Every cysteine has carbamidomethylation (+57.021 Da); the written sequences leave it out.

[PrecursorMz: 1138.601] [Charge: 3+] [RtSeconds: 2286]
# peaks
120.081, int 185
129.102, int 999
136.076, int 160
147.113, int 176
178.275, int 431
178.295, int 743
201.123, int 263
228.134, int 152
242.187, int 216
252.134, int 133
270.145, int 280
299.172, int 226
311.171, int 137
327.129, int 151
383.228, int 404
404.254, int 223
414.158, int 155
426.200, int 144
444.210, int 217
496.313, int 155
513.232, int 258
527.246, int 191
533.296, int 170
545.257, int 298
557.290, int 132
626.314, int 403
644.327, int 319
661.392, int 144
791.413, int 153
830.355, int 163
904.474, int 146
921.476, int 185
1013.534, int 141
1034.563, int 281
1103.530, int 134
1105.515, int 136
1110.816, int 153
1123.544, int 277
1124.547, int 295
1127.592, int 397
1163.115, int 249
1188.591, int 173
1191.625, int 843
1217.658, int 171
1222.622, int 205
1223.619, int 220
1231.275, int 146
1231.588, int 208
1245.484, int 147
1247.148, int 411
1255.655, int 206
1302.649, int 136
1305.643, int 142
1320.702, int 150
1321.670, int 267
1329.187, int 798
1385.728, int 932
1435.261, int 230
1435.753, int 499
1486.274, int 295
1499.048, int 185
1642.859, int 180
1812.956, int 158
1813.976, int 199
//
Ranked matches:
1. LSDQTVLFQGAGEAALGIAHLVVMAMEKEGLSK - confident
Mods: none; Calculated mass: 3412.7734 Da; Bond coverage: 20 of 32; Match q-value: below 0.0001; Protein match: NADP-dependent malic enzyme (Me1, P06801); Protein positions: 292-324; Organism: Mus musculus; Residues the ladder does not order: L1-S2, D3-Q4, G12-E13, A14-L16, G17-I18, A19-L21, M24-A25, M26-E27, G30-S32
Fragment annotation: {"y1": 147.113, "y4": 404.254, "y5": 533.296, "y6": 661.392, "y8": 921.476, "y10": 1123.544, "y11": 1222.622, "y12": 1321.670, "y15": 1642.859, "y17": 1812.956, "y20^2": 1034.563, "y22^2": 1127.592, "y23^2": 1163.115, "y24^2": 1191.625, "y25^2": 1255.655, "y26^2": 1329.187, "y27^2": 1385.728, "y28^2": 1435.261, "b2": 201.123, "b4": 444.210, "b5": 545.257, "b6": 644.327, "b8": 904.474, "b25^2": 1247.148, "y1-H2O": 129.102, "y26-NH3^2": 1320.702, "b4-H2O": 426.200, "b5-H2O": 527.246, "b6-H2O": 626.314, "immonium F": 120.081, "y10 isotope": 1124.547, "y11 isotope": 1223.619, "y28^2 isotope": 1435.753}

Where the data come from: Sample: Mus musculus. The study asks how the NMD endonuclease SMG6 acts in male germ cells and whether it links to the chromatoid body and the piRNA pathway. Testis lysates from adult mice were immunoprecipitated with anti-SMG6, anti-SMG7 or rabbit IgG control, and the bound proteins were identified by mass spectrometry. Enzyme used for proteolysis: trypsin. Recorded with HCD fragmentation (instrument: LTQ Orbitrap Elite).